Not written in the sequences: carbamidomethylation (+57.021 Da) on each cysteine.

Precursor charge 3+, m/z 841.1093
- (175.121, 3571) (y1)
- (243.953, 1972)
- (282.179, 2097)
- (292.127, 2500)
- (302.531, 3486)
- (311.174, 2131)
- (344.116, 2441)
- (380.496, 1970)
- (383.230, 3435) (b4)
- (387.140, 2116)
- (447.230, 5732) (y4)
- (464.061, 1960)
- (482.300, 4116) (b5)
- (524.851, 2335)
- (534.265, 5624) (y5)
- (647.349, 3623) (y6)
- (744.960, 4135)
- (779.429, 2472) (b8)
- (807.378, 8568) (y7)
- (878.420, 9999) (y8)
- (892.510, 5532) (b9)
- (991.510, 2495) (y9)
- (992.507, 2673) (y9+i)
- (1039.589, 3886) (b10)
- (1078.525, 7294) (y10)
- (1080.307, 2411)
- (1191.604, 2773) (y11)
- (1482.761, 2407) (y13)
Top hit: TPLAVPAELFYQLSLACLSGNTR (secure)
Monoisotopic mass: 2520.3046 Da
Precursor mass error: +0.6 ppm
Share of listed intensity explained: 72%
Protein: Uncharacterized protein (TGRH88_064090, A0A7J6JWB3)
Residues: 237-259
Taxon: Toxoplasma gondii
Precursor neutral mass: 2520.306 Da
Order not fixed by the main ion series: T1-A4, P6-E8, Y11-Q12, G20-T22

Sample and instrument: The sample is from Toxoplasma gondii RH. Sample conditions: strain: RH TIR1; material: tachyzoites grown in human foreskin fibroblasts; genotype: parental (RHTIR1); treatment: no auxin (IAA); time: 48 h post-infection; extract: anti-HA immunoprecipitate. enzyme=trypsin. Mass spectrometer Q Exactive HF, fragmentation HCD.